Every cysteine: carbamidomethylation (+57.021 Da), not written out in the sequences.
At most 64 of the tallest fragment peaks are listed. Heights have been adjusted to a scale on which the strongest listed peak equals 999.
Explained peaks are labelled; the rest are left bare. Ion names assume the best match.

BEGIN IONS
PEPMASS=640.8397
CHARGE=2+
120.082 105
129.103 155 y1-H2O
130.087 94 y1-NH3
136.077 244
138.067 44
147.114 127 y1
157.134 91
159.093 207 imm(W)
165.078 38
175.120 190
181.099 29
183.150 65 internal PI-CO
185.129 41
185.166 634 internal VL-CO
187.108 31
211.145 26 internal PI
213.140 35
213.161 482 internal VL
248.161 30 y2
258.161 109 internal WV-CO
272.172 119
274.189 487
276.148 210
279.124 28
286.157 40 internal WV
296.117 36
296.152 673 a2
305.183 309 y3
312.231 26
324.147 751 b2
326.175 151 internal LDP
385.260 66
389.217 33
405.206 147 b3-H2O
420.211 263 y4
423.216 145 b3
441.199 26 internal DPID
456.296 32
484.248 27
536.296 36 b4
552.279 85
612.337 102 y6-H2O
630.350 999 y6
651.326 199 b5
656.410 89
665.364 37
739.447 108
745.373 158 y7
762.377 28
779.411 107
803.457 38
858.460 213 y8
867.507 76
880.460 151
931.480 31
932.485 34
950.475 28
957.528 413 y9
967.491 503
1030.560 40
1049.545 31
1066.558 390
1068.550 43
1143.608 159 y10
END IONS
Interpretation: HWVLDPIDGTK
Certainty: 0.99
Modifications: none | Molecular formula: C59H89N15O17 | Cleavages seen: 9 of 10 | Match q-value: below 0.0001 | Residues whose order the peaks leave open: P6-I7

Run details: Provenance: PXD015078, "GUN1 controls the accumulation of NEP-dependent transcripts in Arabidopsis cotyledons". Taxon: Arabidopsis thaliana. The sample: strain: Col-0; genotype: wild type; material: seedlings (cotyledons); treatment: lincomycin; time: 6 days after sowing; extract: soluble protein fraction. Digestion of the proteins employed trypsin. The spectra were recorded on Q Exactive.